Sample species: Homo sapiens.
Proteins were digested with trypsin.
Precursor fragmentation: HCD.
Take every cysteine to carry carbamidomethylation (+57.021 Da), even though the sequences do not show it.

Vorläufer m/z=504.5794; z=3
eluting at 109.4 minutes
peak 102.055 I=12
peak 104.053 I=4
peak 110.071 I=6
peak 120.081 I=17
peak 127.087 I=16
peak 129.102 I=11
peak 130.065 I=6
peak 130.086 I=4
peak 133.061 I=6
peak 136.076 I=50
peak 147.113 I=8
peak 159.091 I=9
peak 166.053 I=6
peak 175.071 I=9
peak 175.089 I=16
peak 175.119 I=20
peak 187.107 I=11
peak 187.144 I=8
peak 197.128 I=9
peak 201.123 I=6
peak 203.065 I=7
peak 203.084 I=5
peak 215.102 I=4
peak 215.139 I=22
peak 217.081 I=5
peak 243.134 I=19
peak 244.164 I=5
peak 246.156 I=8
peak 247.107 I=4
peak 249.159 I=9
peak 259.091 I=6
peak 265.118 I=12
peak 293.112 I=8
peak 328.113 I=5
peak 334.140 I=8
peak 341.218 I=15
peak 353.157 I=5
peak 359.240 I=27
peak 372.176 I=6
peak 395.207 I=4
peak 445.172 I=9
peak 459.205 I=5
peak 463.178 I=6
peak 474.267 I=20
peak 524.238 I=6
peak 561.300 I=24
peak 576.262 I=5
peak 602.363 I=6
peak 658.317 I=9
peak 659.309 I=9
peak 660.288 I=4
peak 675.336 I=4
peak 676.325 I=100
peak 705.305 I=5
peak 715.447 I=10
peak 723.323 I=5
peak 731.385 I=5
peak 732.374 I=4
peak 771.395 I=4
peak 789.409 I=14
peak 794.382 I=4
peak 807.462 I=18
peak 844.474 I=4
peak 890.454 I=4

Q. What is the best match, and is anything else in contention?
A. LEESYTLN(deam)SDLAR
Confidence in the match: 0.99

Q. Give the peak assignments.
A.
676.33 y_6
136.08 Imm-Y
359.24 y_3
561.30 y_5
215.14 a_2
474.27 y_4
175.12 y_1
243.13 b_2
789.41 y_7
102.06 Imm-E
265.12 internal-YT
175.07 internal-N(deam)S-CO
658.32 y_6-H2O
246.16 y_2
203.07 internal-N(deam)S
372.18 b_3
259.09 internal-EE
705.31 b_6-H2O
459.21 b_4
723.32 b_6
217.08 internal-ES
395.21 y_7++
771.40 y_7-H2O
890.45 y_8
247.11 internal-YT-H2O

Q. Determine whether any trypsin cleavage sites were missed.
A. The peptide contains none.

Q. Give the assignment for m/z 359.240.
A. Identity of m/z 359.240: y_3 - the last 3 residues (LAR), charge 1+.

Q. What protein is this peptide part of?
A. Leukocyte elastase inhibitor (SERPINB1, P30740), residues 278 to 290.

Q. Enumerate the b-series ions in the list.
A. b2, b3, b4 and b6.